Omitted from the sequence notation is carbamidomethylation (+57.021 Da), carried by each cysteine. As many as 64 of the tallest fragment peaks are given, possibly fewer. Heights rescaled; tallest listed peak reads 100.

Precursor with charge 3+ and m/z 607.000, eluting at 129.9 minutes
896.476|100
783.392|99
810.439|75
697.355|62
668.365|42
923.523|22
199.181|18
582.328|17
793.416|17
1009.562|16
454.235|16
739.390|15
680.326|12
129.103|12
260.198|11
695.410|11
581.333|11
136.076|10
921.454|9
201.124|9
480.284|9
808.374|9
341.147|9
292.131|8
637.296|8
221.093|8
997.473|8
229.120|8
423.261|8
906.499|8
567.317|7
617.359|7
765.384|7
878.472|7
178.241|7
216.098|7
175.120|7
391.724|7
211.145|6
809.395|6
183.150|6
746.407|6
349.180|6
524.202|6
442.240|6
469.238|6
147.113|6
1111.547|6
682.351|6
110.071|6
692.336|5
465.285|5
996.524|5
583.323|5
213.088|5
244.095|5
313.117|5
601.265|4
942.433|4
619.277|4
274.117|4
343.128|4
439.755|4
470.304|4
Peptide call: DLKPENLLIDSTGYLK
Match confidence: 0.99
Could also be: none found
Molecular formula: C82H135N19O27; Calculated monoisotopic mass: 1817.9775 Da; Backbone bonds with an ion: 11 of 15; Measured neutral mass: 1817.978 Da; Residues the ladder does not order: D1-L2, K3-N6
Labelled peaks: y1-H2O 129.103, Y immonium 136.076, y1 147.113, a2 201.124, internal EN-CO 216.098, internal GY 221.093, b2 229.120, internal EN 244.095, y2 260.198, internal PEN 341.147, b6^2 349.180, y3 423.261, internal PENL 454.235, y4 480.284, b10-H2O^2 567.317, y5 581.333, y6 668.365, b6-NH3 680.326, b6 697.355, y7-H2O 765.384, y7 783.392, b7-NH3 793.416, b7 810.439, y8-H2O 878.472, y8 896.476, b8-NH3 906.499, b8 923.523, y9 1009.562

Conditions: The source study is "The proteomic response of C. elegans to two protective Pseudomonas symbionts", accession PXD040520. The sample material stems from Caenorhabditis elegans. The sample: material: whole body; genotype: wild type; treatment: Escherichia coli OP50 (control); time: 12 h post L4 (young adult); medium: peptone-free medium plates. The proteins had been digested by trypsin. Fragmentation: HCD; instrument: Orbitrap Fusion Lumos.